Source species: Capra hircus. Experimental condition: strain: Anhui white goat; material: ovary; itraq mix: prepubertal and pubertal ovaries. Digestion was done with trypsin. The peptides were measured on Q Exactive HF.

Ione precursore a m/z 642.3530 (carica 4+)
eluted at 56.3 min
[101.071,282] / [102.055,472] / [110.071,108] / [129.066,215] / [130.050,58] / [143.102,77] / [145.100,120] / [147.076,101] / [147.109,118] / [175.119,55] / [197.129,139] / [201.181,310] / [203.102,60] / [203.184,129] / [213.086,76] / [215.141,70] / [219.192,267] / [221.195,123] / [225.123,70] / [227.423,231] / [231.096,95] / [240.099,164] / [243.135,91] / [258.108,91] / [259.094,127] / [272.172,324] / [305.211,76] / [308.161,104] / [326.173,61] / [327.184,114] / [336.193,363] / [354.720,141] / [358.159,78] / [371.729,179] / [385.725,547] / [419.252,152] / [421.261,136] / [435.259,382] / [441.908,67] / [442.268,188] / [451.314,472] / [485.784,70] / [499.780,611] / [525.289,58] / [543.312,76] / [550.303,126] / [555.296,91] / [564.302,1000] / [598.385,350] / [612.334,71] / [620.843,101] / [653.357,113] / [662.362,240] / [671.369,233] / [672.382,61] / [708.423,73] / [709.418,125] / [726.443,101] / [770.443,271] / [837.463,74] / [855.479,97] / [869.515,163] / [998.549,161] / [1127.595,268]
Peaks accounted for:
451.314: y1 +K[+304.2054]
598.385: y2 +F
726.443: y3 +Q
855.479: y4 +E
442.268: b1 +[+304.2054]-H
543.312: b2 +T
671.369: b3 +Q
336.193: b3^2
770.443: b4 +V
385.725: b4^2
869.515: b5 +V
435.259: b5^2
998.549: b6 +E
499.780: b6^2
1127.595: b7 +E
564.302: b7^2
620.843: b8^2 +L
709.418: y3-NH3
837.463: y4-H2O
653.357: b3-H2O
327.184: b3-H2O^2
555.296: b7-H2O^2
612.334: b8-NH3^2
662.362: b9-H2O^2
203.102: int(TE-CO)
213.086: int(TE-H2O)
225.123: int(EL-H2O)
231.096: int(TE)
240.099: int(EQ-H2O)
243.135: int(EL)
258.108: int(EQ)
259.094: int(EE)
358.159: int(VEE)
101.071: Imm-Q
102.055: Imm-E
110.071: Imm-H
305.211: cleaved tag
Proposed peptide: [+304.2054]-HTQVVEELTEQLEQFK[+304.2054]
ID confidence: 99%
Modified residues: an iTRAQ 8-plex tag on the N-terminus and an iTRAQ 8-plex tag on K16
Formula: C100[13C]14H184N28[15N]2O36
Calculated mass: 2565.3900 Da
Error: -2.8 ppm
Cleavages seen: 12 of 15
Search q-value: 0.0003
Precursor neutral mass: 2565.383 Da
Residues whose order the peaks leave open: T9-L12